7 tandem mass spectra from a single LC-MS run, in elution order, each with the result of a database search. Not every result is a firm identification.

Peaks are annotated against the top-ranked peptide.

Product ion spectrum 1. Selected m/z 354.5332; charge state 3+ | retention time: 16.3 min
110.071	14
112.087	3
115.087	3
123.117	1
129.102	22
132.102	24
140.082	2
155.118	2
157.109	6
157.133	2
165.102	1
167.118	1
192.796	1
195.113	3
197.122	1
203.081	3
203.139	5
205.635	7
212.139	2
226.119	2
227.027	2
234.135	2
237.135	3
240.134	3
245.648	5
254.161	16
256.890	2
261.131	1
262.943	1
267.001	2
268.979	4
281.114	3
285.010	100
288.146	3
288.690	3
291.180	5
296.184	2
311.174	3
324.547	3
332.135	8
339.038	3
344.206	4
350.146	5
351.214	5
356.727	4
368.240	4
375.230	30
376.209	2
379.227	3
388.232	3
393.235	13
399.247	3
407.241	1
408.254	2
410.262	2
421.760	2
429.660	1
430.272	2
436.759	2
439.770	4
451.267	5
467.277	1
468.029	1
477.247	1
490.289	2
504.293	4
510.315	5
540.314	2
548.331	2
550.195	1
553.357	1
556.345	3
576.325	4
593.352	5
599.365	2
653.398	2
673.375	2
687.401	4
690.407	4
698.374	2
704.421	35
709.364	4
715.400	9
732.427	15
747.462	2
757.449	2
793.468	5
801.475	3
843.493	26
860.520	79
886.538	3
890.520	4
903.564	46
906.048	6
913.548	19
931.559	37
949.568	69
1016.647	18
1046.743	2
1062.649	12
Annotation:
m/z 132.102: y1
m/z 709.364: y7
m/z 254.161: b2
m/z 467.277: b4
m/z 237.135: b2-17
m/z 110.071: immonium H
m/z 112.087: immonium R-17
Peptide call: RPVNGAHPTL
How sure: 40%
Other contenders: other, 60%
Neutral mass: 1060.578 Da
Likely interfering peptide: RPRPPQKAL (3+, m/z 354.89): y2 203.139, b3 410.262, y5 556.345, y6 653.398, b6 732.427, b7 860.520, b8 931.559

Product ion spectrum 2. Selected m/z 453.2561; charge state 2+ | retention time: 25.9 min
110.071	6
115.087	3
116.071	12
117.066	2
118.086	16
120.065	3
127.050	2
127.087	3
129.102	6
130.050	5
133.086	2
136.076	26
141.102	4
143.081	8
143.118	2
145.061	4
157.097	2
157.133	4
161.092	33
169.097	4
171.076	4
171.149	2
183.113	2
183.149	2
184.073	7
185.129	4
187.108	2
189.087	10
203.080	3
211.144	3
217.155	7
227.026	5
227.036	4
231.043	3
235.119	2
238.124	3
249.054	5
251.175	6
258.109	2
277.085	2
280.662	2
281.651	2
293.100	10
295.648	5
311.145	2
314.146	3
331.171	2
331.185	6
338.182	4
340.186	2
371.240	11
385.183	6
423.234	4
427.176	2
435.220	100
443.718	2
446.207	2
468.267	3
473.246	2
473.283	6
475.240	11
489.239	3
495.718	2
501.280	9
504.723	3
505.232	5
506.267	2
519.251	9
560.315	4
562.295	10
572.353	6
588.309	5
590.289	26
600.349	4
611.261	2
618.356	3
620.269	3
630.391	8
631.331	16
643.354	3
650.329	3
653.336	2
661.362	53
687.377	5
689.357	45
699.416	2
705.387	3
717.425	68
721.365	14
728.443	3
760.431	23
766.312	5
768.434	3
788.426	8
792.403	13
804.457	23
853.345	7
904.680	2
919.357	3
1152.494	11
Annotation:
m/z 118.086: y1
m/z 217.155: y2
m/z 630.391: y6
m/z 717.425: y7
m/z 804.457: y8
m/z 189.087: b2
m/z 519.251: b5
m/z 590.289: b6
m/z 295.648: b6^2
m/z 689.357: b7
m/z 788.426: b8
m/z 699.416: y7-18
m/z 171.076: b2-18
m/z 258.109: b3-18
m/z 161.092: a2
m/z 562.295: a6
m/z 661.362: a7
m/z 760.431: a8
m/z 331.171: SSR internal
Peptide call: TSSSRAVVV
How sure: 98%
PTMs: none
Chemical formula: C37H68N12O14
Neutral mass: 904.498 Da

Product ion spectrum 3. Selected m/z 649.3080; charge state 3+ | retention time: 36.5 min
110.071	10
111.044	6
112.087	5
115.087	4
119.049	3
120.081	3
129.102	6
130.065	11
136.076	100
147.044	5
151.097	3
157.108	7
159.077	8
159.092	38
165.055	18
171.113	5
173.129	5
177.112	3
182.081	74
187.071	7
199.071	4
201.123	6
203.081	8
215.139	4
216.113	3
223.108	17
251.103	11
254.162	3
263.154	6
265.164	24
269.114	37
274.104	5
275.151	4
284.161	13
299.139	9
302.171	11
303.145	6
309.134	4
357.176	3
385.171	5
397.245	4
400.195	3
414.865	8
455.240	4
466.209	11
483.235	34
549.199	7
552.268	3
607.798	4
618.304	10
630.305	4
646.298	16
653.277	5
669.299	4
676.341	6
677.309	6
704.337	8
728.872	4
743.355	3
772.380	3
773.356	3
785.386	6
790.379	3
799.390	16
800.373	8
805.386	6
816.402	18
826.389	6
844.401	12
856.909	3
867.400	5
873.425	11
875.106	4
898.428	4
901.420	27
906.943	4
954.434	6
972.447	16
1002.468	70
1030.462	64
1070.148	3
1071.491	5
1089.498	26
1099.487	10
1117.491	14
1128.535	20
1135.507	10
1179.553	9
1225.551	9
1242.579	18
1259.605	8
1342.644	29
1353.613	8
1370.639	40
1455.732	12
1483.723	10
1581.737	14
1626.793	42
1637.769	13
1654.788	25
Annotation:
m/z 704.337: y6
m/z 254.162: b2
m/z 1128.535: b9
m/z 1242.579: b10
m/z 1370.639: b11
m/z 1483.723: b12
m/z 799.390: b13^2
m/z 1654.788: b14
m/z 800.373: y7-18
m/z 1225.551: b10-17
m/z 1353.613: b11-17
m/z 677.309: b11-17^2
m/z 790.379: b13-18^2
m/z 1637.769: b14-17
m/z 1342.644: a11
m/z 1455.732: a12
m/z 1626.793: a14
m/z 110.071: immonium H
m/z 112.087: immonium R-17
m/z 136.076: immonium Y
m/z 159.092: immonium W
Peptide call: RPSAYMREHNQLNGWS
How sure: 80%
Other contenders: other, 20%
Neutral mass: 1944.902 Da
Likely interfering peptide: YYRYPTGESY (2+, m/z 649.79): y1 182.081, y2 269.114, b3 483.235, b4 646.298, y6 653.277, b5 743.355, b6 844.401, b7 901.420, y8 972.447, b8 1030.462, b9 1117.491, y9 1135.507

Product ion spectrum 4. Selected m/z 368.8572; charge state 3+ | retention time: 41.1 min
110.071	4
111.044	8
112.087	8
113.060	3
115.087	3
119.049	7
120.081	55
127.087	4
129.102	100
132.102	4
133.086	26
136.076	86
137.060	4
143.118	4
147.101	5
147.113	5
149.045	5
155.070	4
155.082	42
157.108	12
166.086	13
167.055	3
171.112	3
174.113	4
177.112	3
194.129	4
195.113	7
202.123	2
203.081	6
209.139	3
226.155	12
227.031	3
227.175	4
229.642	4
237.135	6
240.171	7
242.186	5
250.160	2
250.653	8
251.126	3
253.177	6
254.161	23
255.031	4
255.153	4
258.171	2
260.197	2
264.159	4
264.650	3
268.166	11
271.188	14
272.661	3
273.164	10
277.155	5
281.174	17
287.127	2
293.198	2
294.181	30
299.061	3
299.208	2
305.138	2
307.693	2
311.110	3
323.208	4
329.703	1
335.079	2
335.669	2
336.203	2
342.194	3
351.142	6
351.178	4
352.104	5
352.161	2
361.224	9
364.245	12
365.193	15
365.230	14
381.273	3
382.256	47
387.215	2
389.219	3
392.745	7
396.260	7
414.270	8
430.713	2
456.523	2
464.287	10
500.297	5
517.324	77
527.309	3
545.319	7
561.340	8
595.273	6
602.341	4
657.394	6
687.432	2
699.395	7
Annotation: none
Peptide call: none found
Neutral mass: 1103.550 Da
Several fragments fit a peptide of similar m/z: RPKYPGIKF (3+, m/z 369.22): y1 166.086, b2 254.161, y2 294.181, b3 382.256, y4 464.287, b4 545.319, y5 561.340, b6 699.395

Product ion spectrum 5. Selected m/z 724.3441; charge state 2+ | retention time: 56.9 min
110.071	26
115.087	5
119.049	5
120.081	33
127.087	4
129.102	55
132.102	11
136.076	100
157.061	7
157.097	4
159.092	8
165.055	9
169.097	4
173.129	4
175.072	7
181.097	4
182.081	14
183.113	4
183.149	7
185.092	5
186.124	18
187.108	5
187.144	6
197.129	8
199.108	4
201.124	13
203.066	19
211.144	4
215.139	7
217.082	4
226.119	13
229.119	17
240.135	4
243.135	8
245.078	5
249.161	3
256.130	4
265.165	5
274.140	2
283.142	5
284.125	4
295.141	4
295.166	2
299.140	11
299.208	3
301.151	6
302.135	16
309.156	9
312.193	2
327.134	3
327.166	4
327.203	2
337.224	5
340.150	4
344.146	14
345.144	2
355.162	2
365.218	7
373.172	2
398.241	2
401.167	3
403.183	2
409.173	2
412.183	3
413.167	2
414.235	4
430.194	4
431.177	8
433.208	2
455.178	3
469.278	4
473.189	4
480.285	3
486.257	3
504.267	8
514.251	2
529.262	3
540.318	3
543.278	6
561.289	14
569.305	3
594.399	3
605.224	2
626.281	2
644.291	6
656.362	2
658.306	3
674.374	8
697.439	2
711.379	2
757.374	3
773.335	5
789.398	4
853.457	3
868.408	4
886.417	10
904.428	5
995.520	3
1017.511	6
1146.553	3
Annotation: none
Peptide call: no reliable match
Neutral mass: 1446.674 Da

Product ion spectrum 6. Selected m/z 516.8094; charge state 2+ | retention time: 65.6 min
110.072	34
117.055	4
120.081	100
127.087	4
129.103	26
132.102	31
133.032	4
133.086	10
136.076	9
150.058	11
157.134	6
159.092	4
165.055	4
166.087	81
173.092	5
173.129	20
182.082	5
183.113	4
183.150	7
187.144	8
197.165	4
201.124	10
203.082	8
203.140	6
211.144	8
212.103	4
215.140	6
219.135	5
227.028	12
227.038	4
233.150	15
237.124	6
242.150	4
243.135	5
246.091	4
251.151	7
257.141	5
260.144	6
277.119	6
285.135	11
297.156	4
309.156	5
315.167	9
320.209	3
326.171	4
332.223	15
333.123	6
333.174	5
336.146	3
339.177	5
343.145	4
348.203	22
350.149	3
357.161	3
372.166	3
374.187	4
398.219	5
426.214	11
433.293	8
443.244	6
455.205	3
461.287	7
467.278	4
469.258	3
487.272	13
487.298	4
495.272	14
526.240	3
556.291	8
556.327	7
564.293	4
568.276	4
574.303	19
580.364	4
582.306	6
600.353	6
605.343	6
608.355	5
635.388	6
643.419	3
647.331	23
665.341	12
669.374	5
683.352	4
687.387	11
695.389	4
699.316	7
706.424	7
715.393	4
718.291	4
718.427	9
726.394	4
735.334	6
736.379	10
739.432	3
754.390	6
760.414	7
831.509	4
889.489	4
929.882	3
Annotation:
m/z 132.102: y1
m/z 233.150: y2
m/z 201.124: b2
m/z 315.167: b3
m/z 574.303: b5
m/z 687.387: b6
m/z 215.140: y2-18
m/z 183.113: b2-18
m/z 297.156: b3-18
m/z 556.291: b5-18
m/z 669.374: b6-18
m/z 173.129: a2
Peptide call: LSNMKILTL
How sure: 90%
PTMs: none
Chemical formula: C46H85N11O13S
Neutral mass: 1031.604 Da

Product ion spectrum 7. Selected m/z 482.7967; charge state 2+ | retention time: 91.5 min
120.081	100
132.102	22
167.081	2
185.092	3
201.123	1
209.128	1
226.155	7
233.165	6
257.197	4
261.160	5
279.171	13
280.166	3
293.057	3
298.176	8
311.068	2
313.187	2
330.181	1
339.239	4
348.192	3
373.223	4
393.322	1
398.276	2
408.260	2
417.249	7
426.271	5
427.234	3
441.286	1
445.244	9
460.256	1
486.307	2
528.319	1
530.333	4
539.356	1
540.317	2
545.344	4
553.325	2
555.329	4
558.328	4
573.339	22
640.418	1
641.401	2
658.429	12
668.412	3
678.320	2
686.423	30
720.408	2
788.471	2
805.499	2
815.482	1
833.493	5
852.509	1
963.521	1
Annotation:
m/z 132.102: y1
m/z 279.171: y2
m/z 226.155: b2
m/z 313.187: b3
m/z 426.271: b4
m/z 573.339: b5
m/z 686.423: b6
m/z 833.493: b7
m/z 417.249: b7^2
m/z 261.160: y2-18
m/z 209.128: b2-17
m/z 408.260: b4-18
m/z 555.329: b5-18
m/z 668.412: b6-18
m/z 815.482: b7-18
m/z 398.276: a4
m/z 545.344: a5
m/z 658.429: a6
m/z 805.499: a7
m/z 167.081: PS-18 internal
m/z 185.092: PS internal
m/z 201.123: SL internal
m/z 280.166: PSL-18 internal
m/z 298.176: PSL internal
m/z 330.181: SLF-18 internal
m/z 348.192: SLF internal
m/z 445.244: PSLF internal
m/z 558.328: PSLFL internal
m/z 120.081: immonium F
Peptide call: KPSLFLFL
How sure: 90%
PTMs: none
Chemical formula: C50H77N9O10
Neutral mass: 963.579 Da

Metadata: The analysed material came from Homo sapiens. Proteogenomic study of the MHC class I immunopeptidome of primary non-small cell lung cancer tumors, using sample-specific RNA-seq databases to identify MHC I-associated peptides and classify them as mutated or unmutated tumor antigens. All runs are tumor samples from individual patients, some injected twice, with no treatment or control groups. Sample conditions: material: lung tumor tissue; clinical group: non-small cell lung carcinoma; extract: MHC class I immunoprecipitation (W6/32), eluted peptides. Take into account that no protease digestion was applied to these peptides. MS/MS acquired on orbitrap.